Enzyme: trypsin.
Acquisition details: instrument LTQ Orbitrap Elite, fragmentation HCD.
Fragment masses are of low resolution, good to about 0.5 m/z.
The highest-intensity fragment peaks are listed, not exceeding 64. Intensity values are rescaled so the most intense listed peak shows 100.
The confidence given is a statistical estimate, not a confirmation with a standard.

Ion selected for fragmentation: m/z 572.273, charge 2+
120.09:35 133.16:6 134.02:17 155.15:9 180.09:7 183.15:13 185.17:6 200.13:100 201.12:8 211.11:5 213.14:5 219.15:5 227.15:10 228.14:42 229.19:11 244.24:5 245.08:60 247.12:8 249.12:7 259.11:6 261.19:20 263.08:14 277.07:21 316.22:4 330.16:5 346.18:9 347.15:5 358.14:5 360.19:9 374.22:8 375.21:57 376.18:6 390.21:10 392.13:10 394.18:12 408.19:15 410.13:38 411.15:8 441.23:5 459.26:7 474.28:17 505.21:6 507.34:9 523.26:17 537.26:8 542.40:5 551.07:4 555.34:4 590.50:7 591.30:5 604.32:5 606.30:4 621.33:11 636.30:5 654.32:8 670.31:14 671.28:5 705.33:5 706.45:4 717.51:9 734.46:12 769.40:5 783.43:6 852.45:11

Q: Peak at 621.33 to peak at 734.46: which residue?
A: Peak-to-peak difference 113.13; matches leucine or isoleucine (L/I), residue mass 113.08.

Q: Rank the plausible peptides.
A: {"NLFVFLM[Oxidation]ED": "99%"}

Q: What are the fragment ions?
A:
200.13  a2
245.08  y2-H2O
375.21  b3
228.14  b2
410.13  y3
120.09  immonium F
523.26  y4
474.28  b4
134.02  y1
670.31  y5
263.08  y2
734.46  b6
621.33  b5
392.13  y3-H2O
411.15  y3 13C
505.21  y4-H2O
376.18  b3 13C
604.32  b5-NH3
671.28  y5 13C
769.40  y6
211.11  b2-NH3
358.14  b3-NH3

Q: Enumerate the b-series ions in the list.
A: b2, b3, b4, b5 and b6.

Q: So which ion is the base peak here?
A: Assignment for m/z 200.13: a2, i.e. the first 2 residues (NL), charge 1+, minus CO.